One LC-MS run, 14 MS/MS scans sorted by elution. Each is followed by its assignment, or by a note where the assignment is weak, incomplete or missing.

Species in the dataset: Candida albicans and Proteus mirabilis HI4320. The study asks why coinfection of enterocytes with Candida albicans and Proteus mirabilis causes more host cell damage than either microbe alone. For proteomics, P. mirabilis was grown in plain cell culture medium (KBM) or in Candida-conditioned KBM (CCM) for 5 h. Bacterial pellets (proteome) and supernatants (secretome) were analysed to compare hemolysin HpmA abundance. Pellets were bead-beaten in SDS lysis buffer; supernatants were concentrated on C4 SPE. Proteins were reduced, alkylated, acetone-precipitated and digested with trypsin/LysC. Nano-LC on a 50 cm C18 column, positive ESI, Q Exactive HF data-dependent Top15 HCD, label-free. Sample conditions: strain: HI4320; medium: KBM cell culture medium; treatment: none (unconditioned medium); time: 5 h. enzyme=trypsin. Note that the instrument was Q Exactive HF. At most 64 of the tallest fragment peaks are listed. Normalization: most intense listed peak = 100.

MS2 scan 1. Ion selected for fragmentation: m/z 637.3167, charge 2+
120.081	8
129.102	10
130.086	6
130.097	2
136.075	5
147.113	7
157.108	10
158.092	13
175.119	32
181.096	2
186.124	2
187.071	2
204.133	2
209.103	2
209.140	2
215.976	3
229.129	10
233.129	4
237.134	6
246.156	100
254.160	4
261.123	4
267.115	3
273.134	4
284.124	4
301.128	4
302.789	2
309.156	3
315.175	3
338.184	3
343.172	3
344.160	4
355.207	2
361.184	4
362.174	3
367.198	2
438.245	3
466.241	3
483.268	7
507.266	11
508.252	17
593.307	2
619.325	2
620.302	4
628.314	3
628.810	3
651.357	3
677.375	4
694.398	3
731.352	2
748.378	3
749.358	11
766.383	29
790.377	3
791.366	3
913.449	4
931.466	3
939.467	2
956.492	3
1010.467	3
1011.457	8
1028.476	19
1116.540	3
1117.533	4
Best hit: RPTQPADFN[+0.9840]AR
P(correct): 0.99
Modified residues: deamidation on N9
Theoretical neutral mass: 1272.6211 Da
Mass error: -1.8 ppm
Matched peaks: 120.081 F immonium; 157.108 y(1)-18; 158.092 y(1)-17; 175.119 y(1); 187.071 int AD; 229.129 y(2)-17; 237.134 b(2)-17; 246.156 y(2); 254.160 b(2); 284.124 int PAD; 338.184 b(3)-17; 343.172 y(3)-18; 344.160 y(3)-17; 355.207 b(3); 361.184 y(3); 466.241 b(4)-17; 483.268 b(4); 508.252 y(4); 628.314 prec-18(2+); 628.810 prec-17(2+); 651.357 b(6); 748.378 b(7)-18; 749.358 b(7)-17; 766.383 b(7); 791.366 y(7); 913.449 b(8); 1010.467 b(9)-18; 1011.457 b(9)-17; 1028.476 b(9); 1117.533 y(10)

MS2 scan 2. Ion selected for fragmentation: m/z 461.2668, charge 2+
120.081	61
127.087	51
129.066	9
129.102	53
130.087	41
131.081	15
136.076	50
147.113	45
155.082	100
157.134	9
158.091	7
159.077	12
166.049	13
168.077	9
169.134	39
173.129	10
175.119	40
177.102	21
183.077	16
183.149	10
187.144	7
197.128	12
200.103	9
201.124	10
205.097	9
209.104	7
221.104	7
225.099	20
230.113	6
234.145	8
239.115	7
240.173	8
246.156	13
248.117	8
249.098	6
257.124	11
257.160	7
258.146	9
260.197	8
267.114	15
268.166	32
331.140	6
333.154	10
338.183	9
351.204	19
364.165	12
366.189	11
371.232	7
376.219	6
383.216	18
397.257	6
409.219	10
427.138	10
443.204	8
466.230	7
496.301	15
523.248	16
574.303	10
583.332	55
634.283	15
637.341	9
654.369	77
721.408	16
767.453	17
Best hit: [+26.0157]-AGLASLHAR
P(correct): 0.85
Close rivals: something else, probability 0.15
Modified residues: an acetaldehyde adduct on the N-terminus
Theoretical neutral mass: 920.5192 Da
Mass error: -0.2 ppm
Matched peaks: 127.087 a(2); 155.082 b(2); 158.091 y(1)-17; 175.119 y(1); 240.173 a(3); 246.156 y(2); 268.166 b(3); 338.183 int SLH; 366.189 y(3)-17; 383.216 y(3); 409.219 int ASLH; 496.301 y(4); 583.332 y(5); 637.341 y(6)-17; 654.369 y(6); 767.453 y(7)

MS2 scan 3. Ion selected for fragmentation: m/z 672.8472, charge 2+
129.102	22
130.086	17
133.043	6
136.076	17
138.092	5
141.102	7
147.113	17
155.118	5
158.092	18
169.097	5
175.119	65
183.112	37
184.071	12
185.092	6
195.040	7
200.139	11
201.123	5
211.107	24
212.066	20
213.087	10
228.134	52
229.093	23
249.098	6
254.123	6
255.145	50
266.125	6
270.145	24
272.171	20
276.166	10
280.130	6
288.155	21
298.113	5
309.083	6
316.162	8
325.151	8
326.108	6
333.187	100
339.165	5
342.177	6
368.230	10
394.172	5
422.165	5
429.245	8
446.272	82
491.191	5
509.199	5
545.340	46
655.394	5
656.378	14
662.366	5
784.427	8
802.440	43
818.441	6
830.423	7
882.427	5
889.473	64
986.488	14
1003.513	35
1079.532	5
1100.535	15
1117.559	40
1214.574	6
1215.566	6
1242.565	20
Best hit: LNNNSEQVIGTR
P(correct): 0.99
Modified residues: none
Theoretical neutral mass: 1343.6793 Da
Mass error: +0.4 ppm
Matched peaks: 158.092 y(1)-17; 175.119 y(1); 200.139 a(2); 211.107 b(2)-17; 228.134 b(2); 229.093 int NN; 276.166 y(2); 316.162 y(3)-17; 325.151 b(3)-17; 333.187 y(3); 342.177 b(3); 429.245 y(4)-17; 446.272 y(4); 545.340 y(5); 655.394 y(6)-18; 656.378 y(6)-17; 784.427 y(7)-18; 802.440 y(7); 889.473 y(8); 986.488 y(9)-17; 1003.513 y(9); 1100.535 y(10)-17; 1117.559 y(10); 1214.574 y(11)-17

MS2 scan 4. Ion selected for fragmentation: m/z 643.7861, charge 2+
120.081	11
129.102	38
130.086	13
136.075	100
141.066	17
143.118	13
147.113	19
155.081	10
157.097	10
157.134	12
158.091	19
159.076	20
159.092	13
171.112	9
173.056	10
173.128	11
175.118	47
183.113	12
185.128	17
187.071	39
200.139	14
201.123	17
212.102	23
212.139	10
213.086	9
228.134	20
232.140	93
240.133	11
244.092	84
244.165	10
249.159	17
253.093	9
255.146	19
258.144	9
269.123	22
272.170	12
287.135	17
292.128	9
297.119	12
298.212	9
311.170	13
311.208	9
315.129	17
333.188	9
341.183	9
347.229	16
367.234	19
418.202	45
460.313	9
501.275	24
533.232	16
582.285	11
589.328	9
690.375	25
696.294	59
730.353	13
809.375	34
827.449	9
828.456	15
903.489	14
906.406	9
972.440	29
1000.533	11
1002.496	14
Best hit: AN[+0.9840]GAYIYDADGR
P(correct): 0.98
Modified residues: deamidation on N2
Theoretical neutral mass: 1285.5575 Da
Mass error: +0.1 ppm
Matched peaks: 136.075 Y immonium; 158.091 y(1)-17; 159.076 a(2); 173.056 int N[+0.9840]G; 175.118 y(1); 187.071 b(2); 232.140 y(2); 244.092 b(3); 287.135 a(4); 292.128 int GAY; 297.119 b(4)-18; 315.129 b(4); 418.202 y(4); 533.232 y(5); 696.294 y(6); 809.375 y(7); 972.440 y(8)

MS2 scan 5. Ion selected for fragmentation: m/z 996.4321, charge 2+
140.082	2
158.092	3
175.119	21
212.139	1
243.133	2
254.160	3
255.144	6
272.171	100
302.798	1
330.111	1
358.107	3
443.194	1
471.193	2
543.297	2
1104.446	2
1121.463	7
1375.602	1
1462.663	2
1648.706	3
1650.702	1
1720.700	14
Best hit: C[+39.9949]DVLEPGTMQGYDRDPR
P(correct): 0.40
Close rivals: something else, probability 0.60
Matched peaks: 158.092 y(1)-17; 175.119 y(1); 243.133 int LE; 254.160 y(2)-18; 255.144 y(2)-17; 272.171 y(2); 330.111 a(3); 358.107 b(3); 443.194 a(4); 471.193 b(4); 543.297 y(4); 1375.602 y(12)-17; 1720.700 b(15)

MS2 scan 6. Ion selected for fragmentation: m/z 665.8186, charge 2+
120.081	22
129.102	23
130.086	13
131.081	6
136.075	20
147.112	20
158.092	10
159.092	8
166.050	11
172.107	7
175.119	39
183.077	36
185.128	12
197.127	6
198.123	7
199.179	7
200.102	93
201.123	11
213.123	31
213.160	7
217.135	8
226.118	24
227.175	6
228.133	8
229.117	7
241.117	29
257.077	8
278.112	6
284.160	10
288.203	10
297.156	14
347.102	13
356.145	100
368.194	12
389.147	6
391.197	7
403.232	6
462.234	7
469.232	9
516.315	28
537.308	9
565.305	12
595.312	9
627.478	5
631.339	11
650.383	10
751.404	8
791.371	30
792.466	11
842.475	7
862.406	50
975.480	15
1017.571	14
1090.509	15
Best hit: [+26.0157]-VDDIAC[+57.0215]DLVER
P(correct): 0.85
Close rivals: something else, probability 0.15
Modified residues: an acetaldehyde adduct on the N-terminus and carbamidomethylation on C6
Theoretical neutral mass: 1329.6235 Da
Mass error: -0.6 ppm
Matched peaks: 158.092 y(1)-17; 175.119 y(1); 185.128 int IA; 201.123 int DI-28; 213.123 a(2); 213.160 int LV; 229.117 int DI; 241.117 b(2); 347.102 int AC[+57.0215]D; 356.145 b(3); 389.147 int C[+57.0215]DL; 403.232 y(3); 469.232 b(4); 516.315 y(4); 631.339 y(5); 791.371 y(6); 862.406 y(7); 975.480 y(8); 1090.509 y(9)

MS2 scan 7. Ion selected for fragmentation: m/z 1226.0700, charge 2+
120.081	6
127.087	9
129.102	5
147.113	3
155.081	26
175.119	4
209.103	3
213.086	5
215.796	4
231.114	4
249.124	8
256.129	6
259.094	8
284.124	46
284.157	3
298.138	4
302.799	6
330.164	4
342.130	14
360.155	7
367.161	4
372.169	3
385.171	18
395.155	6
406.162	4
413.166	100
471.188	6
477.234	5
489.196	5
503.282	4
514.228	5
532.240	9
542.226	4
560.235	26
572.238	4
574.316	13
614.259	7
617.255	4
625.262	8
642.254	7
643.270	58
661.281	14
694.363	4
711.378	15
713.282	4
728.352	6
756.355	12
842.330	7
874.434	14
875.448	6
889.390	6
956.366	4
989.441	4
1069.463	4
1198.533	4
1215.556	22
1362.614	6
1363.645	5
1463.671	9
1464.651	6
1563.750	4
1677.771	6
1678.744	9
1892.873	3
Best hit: [+26.0157]-AGEEFTIDVTFPEDYHAENLK
P(correct): 0.90
Modified residues: an acetaldehyde adduct on the N-terminus
Theoretical neutral mass: 2450.1278 Da
Mass error: -1.0 ppm
Matched peaks: 120.081 F immonium; 127.087 a(2); 129.102 y(1)-18; 147.113 y(1); 155.081 b(2); 209.103 int HA; 231.114 int FT-18; 249.124 int FT; 256.129 a(3); 259.094 int EE; 284.124 b(3); 330.164 int TID; 342.130 int PED; 385.171 a(4); 395.155 b(4)-18; 406.162 int EEF; 413.166 b(4); 477.234 int FTID; 489.196 int FPED; 503.282 y(4); 532.240 a(5); 542.226 b(5)-18; 560.235 b(5); 574.316 y(5); 642.254 int PEDYH; 643.270 b(6)-18; 661.281 b(6); 694.363 y(6)-17; 711.378 y(6); 713.282 int PEDYHA; 756.355 b(7)-18; 874.434 y(7); 889.390 b(8); 1198.533 y(10)-17; 1215.556 y(10); 1362.614 y(11); 1463.671 y(12); 1677.771 y(14)

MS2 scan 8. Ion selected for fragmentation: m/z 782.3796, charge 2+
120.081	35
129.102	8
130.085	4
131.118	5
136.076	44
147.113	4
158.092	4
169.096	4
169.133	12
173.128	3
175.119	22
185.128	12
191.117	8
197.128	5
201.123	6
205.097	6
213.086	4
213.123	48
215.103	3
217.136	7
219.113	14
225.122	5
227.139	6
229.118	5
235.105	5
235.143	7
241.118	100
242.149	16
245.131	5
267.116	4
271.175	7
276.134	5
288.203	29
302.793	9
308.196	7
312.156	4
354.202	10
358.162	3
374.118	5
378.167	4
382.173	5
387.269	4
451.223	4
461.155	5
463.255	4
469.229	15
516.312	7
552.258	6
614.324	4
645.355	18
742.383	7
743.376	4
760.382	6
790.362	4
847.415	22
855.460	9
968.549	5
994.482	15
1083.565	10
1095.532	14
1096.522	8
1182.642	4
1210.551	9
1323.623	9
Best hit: [+26.0157]-VDLDTFSDEEVLR
P(correct): 0.85
Close rivals: something else, probability 0.15
Modified residues: an acetaldehyde adduct on the N-terminus
Theoretical neutral mass: 1562.7464 Da
Mass error: -1.1 ppm
Matched peaks: 120.081 F immonium; 158.092 y(1)-17; 175.119 y(1); 201.123 int DL-28; 213.123 a(2); 229.118 int DL; 235.105 int FS; 241.118 b(2); 271.175 y(2)-17; 288.203 y(2); 354.202 b(3); 358.162 int EEV; 374.118 int DEE; 387.269 y(3); 451.223 b(4)-18; 469.229 b(4); 516.312 y(4); 645.355 y(5); 760.382 y(6); 847.415 y(7); 994.482 y(8); 1095.532 y(9); 1210.551 y(10)

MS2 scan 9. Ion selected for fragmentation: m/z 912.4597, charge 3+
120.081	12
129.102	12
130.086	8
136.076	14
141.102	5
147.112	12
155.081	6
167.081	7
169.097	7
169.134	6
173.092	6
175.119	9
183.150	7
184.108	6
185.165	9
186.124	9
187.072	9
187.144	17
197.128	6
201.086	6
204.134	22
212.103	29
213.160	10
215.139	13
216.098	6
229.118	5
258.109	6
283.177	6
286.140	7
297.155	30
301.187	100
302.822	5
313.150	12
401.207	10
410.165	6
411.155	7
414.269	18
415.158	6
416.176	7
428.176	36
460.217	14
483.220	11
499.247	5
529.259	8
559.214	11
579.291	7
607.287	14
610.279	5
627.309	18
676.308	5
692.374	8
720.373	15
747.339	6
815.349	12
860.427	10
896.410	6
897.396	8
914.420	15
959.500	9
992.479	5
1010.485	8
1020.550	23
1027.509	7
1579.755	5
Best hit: ITDAQGNDVLIPNTDM[+15.9949]PAQYFLPGK via the M+1 peak
P(correct): 0.85
Close rivals: something else, probability 0.15
Modified residues: oxidation on M16
Theoretical neutral mass: 2733.3320 Da
Matched peaks: 120.081 F immonium; 129.102 y(1)-18; 130.086 y(1)-17; 136.076 Y immonium; 141.102 int PA-28; 147.112 y(1); 155.081 int PG; 169.097 int PA; 184.108 int PN-28; 185.165 int VL-28; 186.124 y(2)-18; 187.072 int DA; 187.144 a(2); 197.128 b(2)-18; 204.134 y(2); 212.103 int PN; 213.160 int VL; 215.139 b(2); 216.098 int NT; 283.177 y(3)-18; 297.155 int PAQ; 301.187 y(3); 313.150 int PNT; 401.207 b(4); 414.269 y(4); 415.158 int QGND; 416.176 int TDAQ; 428.176 int PNTD; 460.217 int PAQY; 529.259 b(5); 607.287 int PAQYF; 720.373 int PAQYFL; 815.349 b(8); 896.410 b(9)-18; 897.396 b(9)-17; 914.420 b(9); 1010.485 b(10)-17; 1020.550 y(9); 1027.509 b(10)

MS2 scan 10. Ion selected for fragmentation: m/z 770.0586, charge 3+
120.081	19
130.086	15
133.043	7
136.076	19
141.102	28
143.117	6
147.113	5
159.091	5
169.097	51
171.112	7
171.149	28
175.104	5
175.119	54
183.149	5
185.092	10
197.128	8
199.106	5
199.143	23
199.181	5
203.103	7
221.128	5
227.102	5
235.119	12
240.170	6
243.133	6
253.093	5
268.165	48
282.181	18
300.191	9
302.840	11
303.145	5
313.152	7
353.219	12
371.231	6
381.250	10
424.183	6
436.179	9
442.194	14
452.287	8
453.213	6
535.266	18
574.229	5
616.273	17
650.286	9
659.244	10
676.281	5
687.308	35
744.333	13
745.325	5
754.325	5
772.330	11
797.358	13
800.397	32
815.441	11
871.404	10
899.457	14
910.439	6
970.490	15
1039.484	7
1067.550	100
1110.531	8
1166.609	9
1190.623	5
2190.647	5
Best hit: VVTAPTN[+0.9840]GAC[+57.0215]GIVPAVLAYYDR
P(correct): 0.90
Modified residues: deamidation on N7 and carbamidomethylation on C10
Theoretical neutral mass: 2307.1569 Da
Mass error: -1.3 ppm
Matched peaks: 133.043 C(cam) immonium; 136.076 Y immonium; 141.102 int AP-28; 143.117 int GI-28; 169.097 int AP; 171.112 int GI; 171.149 a(2); 175.119 y(1); 197.128 int VP; 199.106 int PT; 199.143 b(2); 268.165 int VPA; 282.181 b(3)-18; 300.191 b(3); 353.219 b(4)-18; 371.231 b(4); 381.250 int IVPA; 436.179 y(3)-17; 442.194 int PTN[+0.9840]GA; 452.287 int PAVLA; 453.213 y(3); 616.273 y(4); 687.308 y(5); 800.397 y(6); 899.457 y(7); 970.490 y(8); 1067.550 y(9); 1166.609 y(10)

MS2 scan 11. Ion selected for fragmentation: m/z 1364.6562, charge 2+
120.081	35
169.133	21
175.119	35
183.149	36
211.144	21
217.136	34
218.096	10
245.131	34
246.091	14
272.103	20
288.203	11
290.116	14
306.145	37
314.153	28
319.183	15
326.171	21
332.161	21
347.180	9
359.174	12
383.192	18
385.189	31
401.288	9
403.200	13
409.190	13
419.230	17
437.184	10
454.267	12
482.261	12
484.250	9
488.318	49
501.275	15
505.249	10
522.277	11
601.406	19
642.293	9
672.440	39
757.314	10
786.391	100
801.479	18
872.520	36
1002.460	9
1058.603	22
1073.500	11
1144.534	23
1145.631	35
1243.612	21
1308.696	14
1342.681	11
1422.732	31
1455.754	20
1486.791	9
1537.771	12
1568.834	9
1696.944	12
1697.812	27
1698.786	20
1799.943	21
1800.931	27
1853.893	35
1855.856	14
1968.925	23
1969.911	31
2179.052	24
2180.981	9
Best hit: LMSAFPLN[+0.9840]GVC[+57.0215]DNYSWAEAISLLR
P(correct): 0.90
Modified residues: deamidation on N8 and carbamidomethylation on C11
Theoretical neutral mass: 2727.3037 Da
Mass error: -2.1 ppm
Matched peaks: 120.081 F immonium; 175.119 y(1); 183.149 int PL-28; 211.144 int PL; 217.136 a(2); 245.131 b(2); 288.203 y(2); 290.116 int MSA; 306.145 int SAF; 314.153 b(3)-18; 326.171 int PLN[+0.9840]; 332.161 b(3); 383.192 int PLN[+0.9840]G; 385.189 b(4)-18; 401.288 y(3); 403.200 b(4); 437.184 int YSW; 482.261 int PLN[+0.9840]GV; 488.318 y(4); 601.406 y(5); 642.293 int PLN[+0.9840]GVC[+57.0215]; 672.440 y(6); 801.479 y(7); 872.520 y(8); 1058.603 y(9); 1145.631 y(10); 1308.696 y(11); 1422.732 y(12); 1537.771 y(13); 1697.812 y(14); 1853.893 y(16); 1968.925 y(17); 2179.052 y(19)

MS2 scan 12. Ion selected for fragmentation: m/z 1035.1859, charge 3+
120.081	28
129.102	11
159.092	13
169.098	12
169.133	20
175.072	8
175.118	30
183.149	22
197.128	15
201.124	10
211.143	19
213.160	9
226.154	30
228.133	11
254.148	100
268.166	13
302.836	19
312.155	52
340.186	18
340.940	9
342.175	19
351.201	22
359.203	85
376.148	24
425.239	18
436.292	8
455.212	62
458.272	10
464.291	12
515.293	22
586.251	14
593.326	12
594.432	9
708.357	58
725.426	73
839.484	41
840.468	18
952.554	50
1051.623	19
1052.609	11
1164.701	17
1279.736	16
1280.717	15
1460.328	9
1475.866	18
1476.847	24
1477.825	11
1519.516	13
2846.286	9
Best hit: [+26.0157]-INPIEDMPYDENGNPVDLVLNPLGVPSR
P(correct): 0.90
Modified residues: an acetaldehyde adduct on the N-terminus
Theoretical neutral mass: 3102.5332 Da
Mass error: +0.9 ppm
Matched peaks: 169.133 int PV-28; 175.118 y(1); 183.149 int PI-28; 197.128 int PV; 211.143 int PI; 213.160 int LV; 226.154 a(2); 228.133 int LN; 254.148 b(2); 268.166 int PLG; 312.155 int PVD; 340.186 int PIE; 342.175 y(3)-17; 351.201 b(3); 359.203 y(3); 376.148 int PYD; 425.239 int PVDL; 436.292 a(4); 455.212 int PIED; 458.272 y(4); 464.291 b(4); 515.293 y(5); 586.251 int PIEDM; 593.326 b(5); 708.357 b(6); 725.426 y(7); 839.484 y(8); 952.554 y(9); 1051.623 y(10); 1164.701 y(11); 1279.736 y(12); 1475.866 y(14)

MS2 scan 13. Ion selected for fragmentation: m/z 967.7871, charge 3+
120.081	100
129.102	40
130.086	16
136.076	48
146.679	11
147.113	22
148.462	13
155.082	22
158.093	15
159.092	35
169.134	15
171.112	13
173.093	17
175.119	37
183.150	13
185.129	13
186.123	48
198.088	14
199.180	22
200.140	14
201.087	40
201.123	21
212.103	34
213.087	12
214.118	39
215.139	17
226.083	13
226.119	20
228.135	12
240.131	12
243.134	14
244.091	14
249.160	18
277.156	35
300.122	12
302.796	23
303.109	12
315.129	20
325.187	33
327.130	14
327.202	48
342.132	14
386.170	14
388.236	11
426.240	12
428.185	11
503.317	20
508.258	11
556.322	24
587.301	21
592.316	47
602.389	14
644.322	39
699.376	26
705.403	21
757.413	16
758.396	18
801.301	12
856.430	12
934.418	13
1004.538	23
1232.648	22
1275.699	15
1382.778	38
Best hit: AENAN[+0.9840]GWGYC[+57.0215]VFAEVVEGMDVVDKIK
P(correct): 0.85
Close rivals: something else, probability 0.15
Modified residues: deamidation on N5 and carbamidomethylation on C10
Theoretical neutral mass: 2900.3361 Da
Mass error: +1.2 ppm
Matched peaks: 120.081 F immonium; 129.102 y(1)-18; 130.086 y(1)-17; 136.076 Y immonium; 147.113 y(1); 159.092 W immonium; 173.093 a(2); 201.087 b(2); 244.091 int AN[+0.9840]G; 315.129 b(3); 386.170 b(4); 503.317 y(4); 602.389 y(5); 757.413 y(14)-18(2+); 801.301 b(8); 1004.538 y(9); 1232.648 y(11)

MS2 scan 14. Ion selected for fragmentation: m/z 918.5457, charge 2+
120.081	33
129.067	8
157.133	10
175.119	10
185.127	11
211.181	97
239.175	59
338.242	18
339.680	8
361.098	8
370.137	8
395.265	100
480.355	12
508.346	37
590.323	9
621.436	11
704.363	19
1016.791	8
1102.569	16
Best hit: [+26.0157]-VIVGLLLGEVINSNELK
P(correct): 0.90
Modified residues: an acetaldehyde adduct on the N-terminus
Theoretical neutral mass: 1835.0768 Da
Mass error: +0.0 ppm
Matched peaks: 211.181 a(2); 239.175 b(2); 338.242 b(3); 395.265 b(4); 480.355 a(5); 508.346 b(5); 590.323 y(5); 621.436 b(6); 704.363 y(6); 1102.569 y(10)